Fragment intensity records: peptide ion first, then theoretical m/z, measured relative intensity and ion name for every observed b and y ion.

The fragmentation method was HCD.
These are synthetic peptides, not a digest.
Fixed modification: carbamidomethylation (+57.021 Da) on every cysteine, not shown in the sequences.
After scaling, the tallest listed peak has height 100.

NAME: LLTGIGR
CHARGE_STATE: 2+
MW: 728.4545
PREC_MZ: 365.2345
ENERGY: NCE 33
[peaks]
(175.119, 22) y1
(227.175, 5) b2
(232.140, 1) y2
(345.224, 1) y3
(402.246, 2) y4
(503.294, 100) y5
(616.378, 29) y6
$$$$

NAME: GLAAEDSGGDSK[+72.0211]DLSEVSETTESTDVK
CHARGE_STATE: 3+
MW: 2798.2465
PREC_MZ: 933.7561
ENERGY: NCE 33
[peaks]
(147.113, 24) y1
(171.113, 29) b2
(242.150, 33) b3
(246.181, 16) y2
(313.187, 14) b4
(361.208, 9) y3
(442.230, 10) b5
(462.256, 11) y4
(549.288, 25) y5
(557.257, 7) b6
(644.289, 8) b7
(678.330, 21) y6
(779.378, 40) y7
(873.358, 16) b10
(880.426, 45) y8
(1009.468, 28) y9
(1078.490, 15) y20(2+)
(1096.500, 100) y10
(1160.507, 9) b12
(1195.569, 41) y11
(1275.534, 35) b13
(1324.611, 13) y12
(1388.618, 5) b14
(1411.643, 18) y13
$$$$

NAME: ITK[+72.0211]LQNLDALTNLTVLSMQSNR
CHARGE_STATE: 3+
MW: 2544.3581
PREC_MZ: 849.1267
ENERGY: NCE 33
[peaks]
(175.119, 22) y1
(215.139, 9) b2
(289.162, 5) y2
(376.194, 15) y3
(415.255, 25) b3
(442.266, 12) b7(2+)
(499.779, 9) b8(2+)
(504.252, 18) y4
(528.339, 13) b4
(535.298, 10) b9(2+)
(591.840, 3) b10(2+)
(635.293, 28) y5
(642.364, 6) b11(2+)
(656.398, 6) b5
(699.385, 2) b12(2+)
(722.325, 93) y6
(755.927, 4) b13(2+)
(835.409, 100) y7
(883.525, 11) b7
(934.477, 59) y8
(998.552, 14) b8
(1035.525, 80) y9
(1069.589, 30) b9
(1148.609, 13) y10
(1182.673, 8) b10
(1262.652, 16) y11
(1283.721, 4) b11
(1363.700, 12) y12
(1397.763, 2) b12
(1476.784, 4) y13
$$$$

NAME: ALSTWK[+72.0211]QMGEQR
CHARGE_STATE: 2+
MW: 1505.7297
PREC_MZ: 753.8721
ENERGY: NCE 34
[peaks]
(175.119, 16) y1
(185.128, 29) b2
(272.160, 7) b3
(303.178, 27) y2
(373.208, 2) b4
(432.220, 6) y3
(474.732, 3) y7(2+)
(489.242, 38) y4
(567.772, 5) y8(2+)
(618.296, 1) y9(2+)
(620.282, 42) y5
(748.341, 73) y6
(948.457, 100) y7
(1134.536, 51) y8
(1235.584, 25) y9
(1322.616, 42) y10
$$$$

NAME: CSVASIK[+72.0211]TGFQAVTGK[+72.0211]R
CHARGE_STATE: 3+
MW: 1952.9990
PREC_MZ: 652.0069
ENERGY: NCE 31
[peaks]
(175.119, 33) y1
(267.156, 7) y4(2+)
(316.690, 1) y5(2+)
(352.208, 2) y6(2+)
(375.235, 7) y2
(416.238, 3) y7(2+)
(418.175, 1) b4
(432.257, 41) y3
(460.231, 1) b8(2+)
(488.742, 2) b9(2+)
(518.283, 5) y9(2+)
(533.304, 88) y4
(632.373, 67) y5
(668.865, 3) y11(2+)
(703.410, 100) y6
(725.407, 2) y12(2+)
(831.468, 87) y7
(897.491, 1) y16(2+)
(919.455, 3) b8
(976.477, 1) b9
(978.537, 16) y8
(1035.558, 38) y9
(1136.606, 24) y10
$$$$

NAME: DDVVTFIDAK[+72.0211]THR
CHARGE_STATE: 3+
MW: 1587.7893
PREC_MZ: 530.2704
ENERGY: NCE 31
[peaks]
(156.593, 1) y2(2+)
(175.119, 32) y1
(207.116, 2) y3(2+)
(231.061, 67) b2
(307.174, 5) y4(2+)
(312.178, 12) y2
(330.130, 37) b3
(342.693, 5) y5(2+)
(400.206, 10) y6(2+)
(413.226, 18) y3
(429.198, 4) b4
(456.749, 30) y7(2+)
(530.283, 100) y8(2+)
(580.807, 63) y9(2+)
(613.342, 13) y4
(630.341, 37) y10(2+)
(639.317, 1) b11(2+)
(677.314, 1) b6
(679.875, 8) y11(2+)
(684.379, 34) y5
(737.388, 1) y12(2+)
(799.406, 91) y6
(912.490, 43) y7
(1059.558, 17) y8
(1160.606, 12) y9
$$$$

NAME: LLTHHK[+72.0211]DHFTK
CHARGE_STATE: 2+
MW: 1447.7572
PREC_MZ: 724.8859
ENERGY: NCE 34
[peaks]
(147.113, 26) y1
(227.175, 27) b2
(248.160, 63) y2
(395.229, 38) y3
(465.282, 19) b4
(492.749, 16) y7(2+)
(527.775, 50) b8(2+)
(532.288, 58) y4
(561.278, 38) y8(2+)
(601.309, 22) b9(2+)
(602.341, 21) b5
(611.802, 50) y9(2+)
(647.315, 21) y5
(651.833, 12) b10(2+)
(668.344, 12) y10(2+)
(802.457, 16) b6
(847.431, 49) y6
(917.484, 56) b7
(984.490, 100) y7
(1054.543, 34) b8
(1121.549, 23) y8
(1222.596, 25) y9
$$$$

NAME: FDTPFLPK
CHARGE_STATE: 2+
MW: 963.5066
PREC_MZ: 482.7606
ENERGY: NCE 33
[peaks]
(147.113, 15) y1
(244.166, 100) y2
(263.103, 58) b2
(301.189, 17) y5(2+)
(351.713, 3) y6(2+)
(357.250, 21) y3
(364.150, 5) b3
(461.203, 12) b4
(504.318, 11) y4
(601.371, 41) y5
(608.271, 1) b5
(702.419, 28) y6
(817.445, 20) y7
$$$$

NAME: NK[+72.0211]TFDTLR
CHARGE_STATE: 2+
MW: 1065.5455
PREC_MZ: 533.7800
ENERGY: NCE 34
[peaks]
(175.119, 46) y1
(288.203, 6) y2
(315.166, 31) b2
(389.251, 26) y3
(416.214, 4) b3
(476.759, 2) y7(2+)
(504.278, 17) y4
(651.346, 36) y5
(752.394, 100) y6
(952.510, 5) y7
$$$$

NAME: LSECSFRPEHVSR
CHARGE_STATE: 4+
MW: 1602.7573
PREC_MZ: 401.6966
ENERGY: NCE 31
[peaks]
(175.119, 100) y1
(201.123, 43) b2
(249.643, 7) y4(2+)
(262.151, 16) y2
(330.166, 32) b3
(361.219, 14) y3
(362.690, 4) y6(2+)
(372.197, 3) y9(3+)
(415.189, 1) b10(3+)
(425.540, 9) y10(3+)
(440.741, 8) y7(2+)
(468.554, 3) y11(3+)
(489.229, 1) b8(2+)
(497.565, 7) y12(3+)
(498.278, 11) y4
(514.275, 36) y8(2+)
(553.750, 1) b9(2+)
(557.791, 50) y9(2+)
(627.321, 3) y5
(637.807, 94) y10(2+)
(702.328, 14) y11(2+)
(724.374, 15) y6
$$$$